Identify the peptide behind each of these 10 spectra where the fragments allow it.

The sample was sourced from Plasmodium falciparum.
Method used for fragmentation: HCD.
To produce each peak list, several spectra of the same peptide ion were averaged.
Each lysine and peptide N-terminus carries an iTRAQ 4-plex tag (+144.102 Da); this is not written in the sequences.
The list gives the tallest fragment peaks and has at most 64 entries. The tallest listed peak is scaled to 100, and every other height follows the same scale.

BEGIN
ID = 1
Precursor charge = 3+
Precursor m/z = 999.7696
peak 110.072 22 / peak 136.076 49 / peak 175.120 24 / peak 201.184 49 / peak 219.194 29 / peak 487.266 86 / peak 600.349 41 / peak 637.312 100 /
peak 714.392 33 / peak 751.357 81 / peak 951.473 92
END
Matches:
#1 NVEINYDS[Phospho]DIDDENSVSINPSMFR, 50%
#2 NVEINY[Phospho]DSDIDDENSVSINPSMFR, 25%
#3 NVEINYDSDIDDENS[Phospho]VSINPSMFR, 15%
Labelled peaks for the leading candidate: 136.08: imm(Y), 175.12: y_1, 487.27: b_3, 600.35: b_4, 637.31: y_5, 714.39: b_5, 751.36: y_6, 951.47: y_8

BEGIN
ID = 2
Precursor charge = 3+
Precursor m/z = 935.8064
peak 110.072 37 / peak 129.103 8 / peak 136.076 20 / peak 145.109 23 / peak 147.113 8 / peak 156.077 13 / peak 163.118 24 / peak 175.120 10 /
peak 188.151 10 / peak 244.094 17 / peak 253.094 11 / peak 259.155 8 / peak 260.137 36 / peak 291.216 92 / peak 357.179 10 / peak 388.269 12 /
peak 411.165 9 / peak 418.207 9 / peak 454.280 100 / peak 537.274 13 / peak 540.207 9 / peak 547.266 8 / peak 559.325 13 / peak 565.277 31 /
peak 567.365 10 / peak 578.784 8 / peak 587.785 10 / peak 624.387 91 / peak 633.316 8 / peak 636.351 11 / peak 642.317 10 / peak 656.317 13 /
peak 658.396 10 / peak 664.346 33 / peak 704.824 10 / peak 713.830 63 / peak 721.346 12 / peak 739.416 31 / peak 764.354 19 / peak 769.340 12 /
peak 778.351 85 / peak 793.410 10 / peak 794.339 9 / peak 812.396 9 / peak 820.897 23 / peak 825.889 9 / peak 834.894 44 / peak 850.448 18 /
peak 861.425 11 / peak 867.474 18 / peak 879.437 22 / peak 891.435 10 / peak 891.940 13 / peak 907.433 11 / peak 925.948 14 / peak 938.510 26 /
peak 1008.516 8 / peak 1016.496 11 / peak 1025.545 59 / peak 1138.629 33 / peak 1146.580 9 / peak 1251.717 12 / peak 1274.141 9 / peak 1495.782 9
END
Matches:
#1 NGTFVQSHGTHDELLSAQDGIYK, 99%
Explained intensity: 52%; Organism: Plasmodium falciparum
Labelled peaks: 110.07: imm(H), 136.08: imm(Y), 145.11: tag ion, 244.09: internal QD, 253.09: internal HD, 259.16: b_1, 291.22: y_1, 411.17: internal GTHD, 454.28: y_2, 547.27: b_4-17, 567.37: y_3, 578.78: b_10-17(2+), 624.39: y_4, 704.82: b_12-17(2+), 739.42: y_5, 769.34: b_13-17(2+), 825.89: b_14-17(2+), 850.45: y_6-17, 861.43: b_7-17, 867.47: y_6, 925.95: b_16-17(2+), 938.51: y_7, 1008.52: y_8-17, 1025.55: y_8, 1138.63: y_9, 1251.72: y_10, 1274.14: y_22(2+), 1495.78: y_12

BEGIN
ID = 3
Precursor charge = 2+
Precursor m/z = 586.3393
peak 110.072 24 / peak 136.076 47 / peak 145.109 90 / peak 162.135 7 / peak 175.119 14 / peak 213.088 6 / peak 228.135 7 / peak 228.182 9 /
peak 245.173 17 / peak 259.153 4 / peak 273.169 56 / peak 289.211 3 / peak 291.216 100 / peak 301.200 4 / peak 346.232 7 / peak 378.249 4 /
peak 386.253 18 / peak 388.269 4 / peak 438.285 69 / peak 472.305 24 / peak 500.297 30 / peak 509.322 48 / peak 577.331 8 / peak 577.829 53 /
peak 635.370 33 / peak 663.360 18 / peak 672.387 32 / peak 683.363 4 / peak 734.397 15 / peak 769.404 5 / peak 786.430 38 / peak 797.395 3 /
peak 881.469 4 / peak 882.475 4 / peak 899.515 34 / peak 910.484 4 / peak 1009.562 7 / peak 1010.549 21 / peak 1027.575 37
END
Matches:
#1 QLNYAFK, 99%
Explained intensity: 82%
Labelled peaks: 136.08: imm(Y), 145.11: tag ion, 228.14: internal LN, 245.17: a_1, 273.17: b_1, 291.22: y_1, 386.25: b_2, 438.29: y_2, 472.31: a_3, 500.30: b_3, 509.32: y_3, 577.33: parent-18(2+), 577.83: parent-17(2+), 635.37: a_4, 663.36: b_4, 672.39: y_4, 734.40: b_5, 769.40: y_5-17, 786.43: y_5, 881.47: b_6, 882.48: b_6 iso1, 899.52: y_6

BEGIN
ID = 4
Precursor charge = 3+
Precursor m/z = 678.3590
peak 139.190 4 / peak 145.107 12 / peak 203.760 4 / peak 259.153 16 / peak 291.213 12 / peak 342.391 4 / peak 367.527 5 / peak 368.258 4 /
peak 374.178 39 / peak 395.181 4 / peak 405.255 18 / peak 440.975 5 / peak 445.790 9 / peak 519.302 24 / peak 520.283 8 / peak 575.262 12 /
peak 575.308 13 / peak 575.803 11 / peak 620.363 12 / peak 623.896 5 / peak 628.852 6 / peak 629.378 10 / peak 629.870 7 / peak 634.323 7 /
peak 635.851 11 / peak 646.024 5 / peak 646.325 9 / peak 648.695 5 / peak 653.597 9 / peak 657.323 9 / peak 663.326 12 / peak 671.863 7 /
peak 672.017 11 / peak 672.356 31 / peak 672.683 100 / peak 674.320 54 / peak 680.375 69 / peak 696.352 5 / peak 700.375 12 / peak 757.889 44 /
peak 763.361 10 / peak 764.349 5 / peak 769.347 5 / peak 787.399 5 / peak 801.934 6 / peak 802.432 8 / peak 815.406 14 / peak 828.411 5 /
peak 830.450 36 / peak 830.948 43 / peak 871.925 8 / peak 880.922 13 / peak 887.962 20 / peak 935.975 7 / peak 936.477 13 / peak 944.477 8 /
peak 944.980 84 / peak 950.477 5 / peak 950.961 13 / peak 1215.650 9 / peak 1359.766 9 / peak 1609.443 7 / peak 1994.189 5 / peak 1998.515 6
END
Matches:
#1 NDGSGVPLNKEDNNK, 99%
Explained intensity: 66%
Labelled peaks: 145.11: tag ion, 259.15: b_1, 291.21: y_1, 374.18: b_2, 405.26: y_2, 519.30: y_3, 575.26: b_5, 575.31: y_7(2+), 575.80: y_7(2+) iso1, 629.38: internal LNKE, 634.32: y_4, 635.85: b_10(2+), 646.33: a_6, 671.86: y_9-17(2+), 672.36: parent-18(3+), 672.68: parent-17(3+), 674.32: b_6, 680.38: y_9(2+), 700.38: b_11(2+), 757.89: b_12(2+), 763.36: y_5, 801.93: y_12(2+), 802.43: y_12(2+) iso1, 830.45: y_13(2+), 830.95: y_13(2+) iso1, 871.93: b_14(2+), 887.96: y_14(2+), 1359.77: y_9

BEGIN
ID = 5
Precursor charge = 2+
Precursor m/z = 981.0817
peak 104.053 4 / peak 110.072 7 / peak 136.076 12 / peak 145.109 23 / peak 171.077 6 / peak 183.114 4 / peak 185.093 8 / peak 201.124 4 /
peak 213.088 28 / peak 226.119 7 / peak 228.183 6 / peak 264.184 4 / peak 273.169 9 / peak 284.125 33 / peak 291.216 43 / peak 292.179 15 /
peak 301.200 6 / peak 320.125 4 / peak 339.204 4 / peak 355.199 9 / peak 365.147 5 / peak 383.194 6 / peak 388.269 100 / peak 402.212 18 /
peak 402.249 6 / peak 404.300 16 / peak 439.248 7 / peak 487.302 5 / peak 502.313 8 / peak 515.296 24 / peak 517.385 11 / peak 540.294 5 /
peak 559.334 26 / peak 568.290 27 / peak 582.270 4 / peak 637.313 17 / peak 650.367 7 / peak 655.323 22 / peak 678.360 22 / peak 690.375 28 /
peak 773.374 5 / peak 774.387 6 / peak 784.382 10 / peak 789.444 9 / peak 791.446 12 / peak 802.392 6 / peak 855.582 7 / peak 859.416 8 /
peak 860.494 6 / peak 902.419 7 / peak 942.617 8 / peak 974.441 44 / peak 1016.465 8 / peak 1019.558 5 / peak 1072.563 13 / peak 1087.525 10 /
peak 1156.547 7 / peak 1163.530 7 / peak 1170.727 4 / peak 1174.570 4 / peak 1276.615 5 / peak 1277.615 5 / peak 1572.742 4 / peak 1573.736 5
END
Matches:
#1 QELYLLDSPQILLK, 99%
Explained intensity: 29%
Labelled peaks: 136.08: imm(Y), 145.11: tag ion, 273.17: b_1, 291.22: y_1, 339.20: internal PQI, 402.21: b_2, 404.30: y_2, 487.30: a_3, 515.30: b_3, 517.39: y_3, 650.37: a_4, 678.36: b_4, 791.45: b_5, 855.58: y_6, 942.62: y_7, 1019.56: b_7, 1170.73: y_9

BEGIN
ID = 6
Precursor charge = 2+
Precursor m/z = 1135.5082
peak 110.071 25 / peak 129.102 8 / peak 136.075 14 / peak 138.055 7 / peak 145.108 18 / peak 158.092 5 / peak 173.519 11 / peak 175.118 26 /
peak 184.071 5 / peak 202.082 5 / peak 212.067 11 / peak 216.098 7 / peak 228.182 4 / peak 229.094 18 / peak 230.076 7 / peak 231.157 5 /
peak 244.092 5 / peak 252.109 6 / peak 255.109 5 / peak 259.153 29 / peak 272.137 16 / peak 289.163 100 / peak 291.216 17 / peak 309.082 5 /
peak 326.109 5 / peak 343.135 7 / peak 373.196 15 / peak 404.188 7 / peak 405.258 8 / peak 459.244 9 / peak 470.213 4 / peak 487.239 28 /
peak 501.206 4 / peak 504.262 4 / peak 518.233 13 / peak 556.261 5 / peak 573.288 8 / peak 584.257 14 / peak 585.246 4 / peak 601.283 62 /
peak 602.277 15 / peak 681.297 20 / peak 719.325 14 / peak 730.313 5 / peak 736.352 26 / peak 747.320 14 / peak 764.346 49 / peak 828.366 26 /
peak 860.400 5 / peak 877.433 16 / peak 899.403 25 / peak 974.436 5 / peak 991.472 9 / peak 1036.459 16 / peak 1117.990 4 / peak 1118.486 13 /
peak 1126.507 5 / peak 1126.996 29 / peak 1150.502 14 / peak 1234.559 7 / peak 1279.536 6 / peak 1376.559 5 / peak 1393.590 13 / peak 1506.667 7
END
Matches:
#1 NNNNYINENHAFYNDNR, 99%
Explained intensity: 85%
Labelled peaks: 110.07: imm(H), 136.08: imm(Y), 145.11: tag ion, 158.09: y_1-17, 175.12: y_1, 202.08: internal ND-28, 216.10: internal NE-28, 229.09: internal NN, 230.08: internal ND, 231.16: a_1, 244.09: internal NE, 252.11: internal NH, 259.15: b_1, 272.14: y_2-17, 289.16: y_2, 343.14: internal NNN, 373.20: b_2, 404.19: y_3, 459.24: a_3, 470.21: b_3-17, 487.24: b_3, 501.21: y_4-17, 518.23: y_4, 573.29: a_4, 584.26: b_4-17, 601.28: b_4, 602.28: b_4 iso1, 681.30: y_5, 736.35: a_5, 747.32: b_5-17, 764.35: b_5, 828.37: y_6, 860.40: b_6-17, 877.43: b_6, 899.40: y_7, 991.47: b_7, 1036.46: y_8, 1126.51: parent-18(2+), 1127.00: parent-17(2+), 1150.50: y_9, 1234.56: b_9, 1279.54: y_10, 1376.56: y_11-17, 1393.59: y_11, 1506.67: y_12

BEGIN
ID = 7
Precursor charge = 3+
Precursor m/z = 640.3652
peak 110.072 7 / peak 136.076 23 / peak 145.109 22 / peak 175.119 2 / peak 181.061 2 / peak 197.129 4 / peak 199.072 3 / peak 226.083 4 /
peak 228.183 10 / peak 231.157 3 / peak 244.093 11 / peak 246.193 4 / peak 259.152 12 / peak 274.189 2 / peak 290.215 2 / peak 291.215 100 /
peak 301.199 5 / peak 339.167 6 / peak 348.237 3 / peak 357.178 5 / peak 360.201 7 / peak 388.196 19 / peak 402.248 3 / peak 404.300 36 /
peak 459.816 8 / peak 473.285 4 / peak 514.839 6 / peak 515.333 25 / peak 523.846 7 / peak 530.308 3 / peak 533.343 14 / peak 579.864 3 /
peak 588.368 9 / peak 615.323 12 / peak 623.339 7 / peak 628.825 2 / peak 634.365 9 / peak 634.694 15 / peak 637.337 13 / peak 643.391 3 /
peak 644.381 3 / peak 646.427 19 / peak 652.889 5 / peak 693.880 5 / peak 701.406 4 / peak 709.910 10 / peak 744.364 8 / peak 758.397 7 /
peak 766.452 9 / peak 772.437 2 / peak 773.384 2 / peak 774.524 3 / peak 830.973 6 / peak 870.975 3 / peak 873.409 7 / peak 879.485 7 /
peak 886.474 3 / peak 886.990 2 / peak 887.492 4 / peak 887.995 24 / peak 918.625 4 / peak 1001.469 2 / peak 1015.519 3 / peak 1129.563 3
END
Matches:
#1 NELNEEQKLEIK, 99%
Explained intensity: 76%
Labelled peaks: 145.11: tag ion, 226.08: internal NE-18, 231.16: a_1, 244.09: internal NE, 259.15: b_1, 274.19: y_1-17, 291.22: y_1, 339.17: internal ELN-18, 357.18: internal ELN, 360.20: a_2, 388.20: b_2, 404.30: y_2, 459.82: y_5(2+), 473.29: a_3, 514.84: y_6-18(2+), 515.33: y_3-18, 523.85: y_6(2+), 530.31: internal EQK, 533.34: y_3, 588.37: y_7(2+), 615.32: b_4, 628.83: b_8-17(2+), 634.37: parent-18(3+), 634.69: parent-17(3+), 637.34: b_8(2+), 643.39: internal EQKL, 644.38: y_8-17(2+), 646.43: y_4, 652.89: y_8(2+), 693.88: b_9(2+), 709.91: y_9(2+), 744.36: b_5, 758.40: b_10(2+), 766.45: y_10(2+), 830.97: y_11(2+), 873.41: b_6, 918.63: y_5, 1001.47: b_7

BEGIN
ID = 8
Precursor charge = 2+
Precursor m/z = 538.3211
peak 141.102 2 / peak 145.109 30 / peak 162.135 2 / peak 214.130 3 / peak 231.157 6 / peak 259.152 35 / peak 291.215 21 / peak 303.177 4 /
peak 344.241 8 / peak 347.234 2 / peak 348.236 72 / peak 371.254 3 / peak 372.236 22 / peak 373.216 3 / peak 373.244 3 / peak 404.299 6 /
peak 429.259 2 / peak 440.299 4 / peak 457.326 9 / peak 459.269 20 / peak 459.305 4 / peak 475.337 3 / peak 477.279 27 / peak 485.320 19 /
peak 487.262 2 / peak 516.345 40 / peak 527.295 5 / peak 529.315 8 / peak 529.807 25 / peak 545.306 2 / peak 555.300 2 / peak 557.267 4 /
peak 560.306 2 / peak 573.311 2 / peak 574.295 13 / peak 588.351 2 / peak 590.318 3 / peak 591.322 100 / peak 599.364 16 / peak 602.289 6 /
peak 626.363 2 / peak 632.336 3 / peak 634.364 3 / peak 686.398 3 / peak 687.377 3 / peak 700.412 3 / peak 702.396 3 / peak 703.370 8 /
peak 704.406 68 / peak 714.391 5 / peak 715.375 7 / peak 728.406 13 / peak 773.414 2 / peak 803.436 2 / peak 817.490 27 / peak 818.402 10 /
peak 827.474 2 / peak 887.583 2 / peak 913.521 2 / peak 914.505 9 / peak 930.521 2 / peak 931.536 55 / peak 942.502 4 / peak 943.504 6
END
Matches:
#1 NIINEGK, 99%
Explained intensity: 70%; Organism: Plasmodium falciparum
Labelled peaks: 145.11: tag ion, 231.16: a_1, 259.15: b_1, 291.22: y_1, 344.24: a_2, 348.24: y_2, 372.24: b_2, 373.24: b_2 iso1, 457.33: a_3, 459.27: y_3-18, 477.28: y_3, 485.32: b_3, 529.32: parent-18(2+), 529.81: parent-17(2+), 573.31: y_4-18, 574.30: y_4-17, 591.32: y_4, 599.36: b_4, 686.40: y_5-18, 687.38: y_5-17, 700.41: a_5, 704.41: y_5, 728.41: b_5, 817.49: y_6

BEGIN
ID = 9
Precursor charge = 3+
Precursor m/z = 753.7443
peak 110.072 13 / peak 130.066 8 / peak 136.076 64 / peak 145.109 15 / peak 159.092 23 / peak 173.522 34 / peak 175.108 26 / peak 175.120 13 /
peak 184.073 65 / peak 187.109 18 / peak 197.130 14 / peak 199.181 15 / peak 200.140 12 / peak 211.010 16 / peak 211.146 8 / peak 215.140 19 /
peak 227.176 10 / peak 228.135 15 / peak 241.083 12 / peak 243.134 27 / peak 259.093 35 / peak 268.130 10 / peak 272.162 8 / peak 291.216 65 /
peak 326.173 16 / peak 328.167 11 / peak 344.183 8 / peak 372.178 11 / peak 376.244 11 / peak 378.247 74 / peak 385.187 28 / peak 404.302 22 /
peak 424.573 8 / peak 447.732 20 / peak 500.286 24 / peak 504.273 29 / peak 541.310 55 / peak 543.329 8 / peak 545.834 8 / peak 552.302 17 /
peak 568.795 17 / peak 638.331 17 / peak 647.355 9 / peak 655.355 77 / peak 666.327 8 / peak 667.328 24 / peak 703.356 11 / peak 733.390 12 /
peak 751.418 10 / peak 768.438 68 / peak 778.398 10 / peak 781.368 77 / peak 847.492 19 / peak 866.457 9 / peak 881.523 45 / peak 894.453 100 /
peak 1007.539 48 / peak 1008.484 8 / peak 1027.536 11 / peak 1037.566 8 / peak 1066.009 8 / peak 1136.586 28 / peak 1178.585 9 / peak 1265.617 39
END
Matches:
#1 MYLDNLLEEILLNYSK, 99%
Explained intensity: 63%
Labelled peaks: 136.08: imm(Y), 145.11: tag ion, 199.18: internal LL-28, 200.14: internal NL-28, 215.14: internal LE-28, 227.18: internal LL, 228.14: internal NL, 241.08: internal EE-18, 243.13: internal LE, 259.09: internal EE, 291.22: y_1, 372.18: internal LEE, 378.25: y_2, 541.31: y_3, 552.30: b_3, 638.33: y_4-17, 655.36: y_4, 667.33: b_4, 751.42: y_5-17, 768.44: y_5, 781.37: b_5, 866.46: a_6, 881.52: y_6, 894.45: b_6, 1007.54: b_7, 1136.59: b_8, 1265.62: b_9

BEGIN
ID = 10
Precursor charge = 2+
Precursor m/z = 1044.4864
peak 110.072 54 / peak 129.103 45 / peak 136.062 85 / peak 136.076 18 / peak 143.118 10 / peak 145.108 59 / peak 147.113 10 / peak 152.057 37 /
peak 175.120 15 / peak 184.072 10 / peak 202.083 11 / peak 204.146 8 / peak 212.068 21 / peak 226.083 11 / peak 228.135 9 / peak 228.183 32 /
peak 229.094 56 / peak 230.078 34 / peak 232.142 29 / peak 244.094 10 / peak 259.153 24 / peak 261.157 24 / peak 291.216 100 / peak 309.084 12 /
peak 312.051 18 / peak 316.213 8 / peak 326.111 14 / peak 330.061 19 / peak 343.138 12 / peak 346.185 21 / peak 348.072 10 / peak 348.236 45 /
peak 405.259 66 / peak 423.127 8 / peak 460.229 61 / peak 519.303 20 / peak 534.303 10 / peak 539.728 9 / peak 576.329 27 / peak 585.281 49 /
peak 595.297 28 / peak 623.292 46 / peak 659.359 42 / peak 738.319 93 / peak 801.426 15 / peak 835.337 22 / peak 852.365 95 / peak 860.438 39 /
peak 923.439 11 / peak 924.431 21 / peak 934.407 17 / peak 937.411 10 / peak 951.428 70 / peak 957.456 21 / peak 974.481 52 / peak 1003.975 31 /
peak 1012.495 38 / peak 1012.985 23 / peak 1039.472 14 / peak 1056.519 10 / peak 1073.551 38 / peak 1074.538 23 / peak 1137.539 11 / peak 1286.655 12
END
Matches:
#1 SNNYDNVVNSNM[Oxidation]GNNK, 99%
Explained intensity: 57%
Labelled peaks: 136.08: imm(Y), 145.11: tag ion, 204.15: a_1, 232.14: b_1, 291.22: y_1, 346.19: b_2, 405.26: y_2, 460.23: b_3, 519.30: y_3, 576.33: y_4, 595.30: a_4, 623.29: b_4, 659.36: y_5-64, 738.32: b_5, 835.34: b_6-17, 852.37: b_6, 860.44: y_7-64, 923.44: a_7, 924.43: y_7, 934.41: b_7-17, 951.43: b_7, 974.48: y_8-64, 1012.50: parent-64(2+), 1012.99: parent-64(2+) iso1, 1073.55: y_9-64, 1074.54: y_9-64 iso1, 1137.54: y_9, 1286.66: y_11-64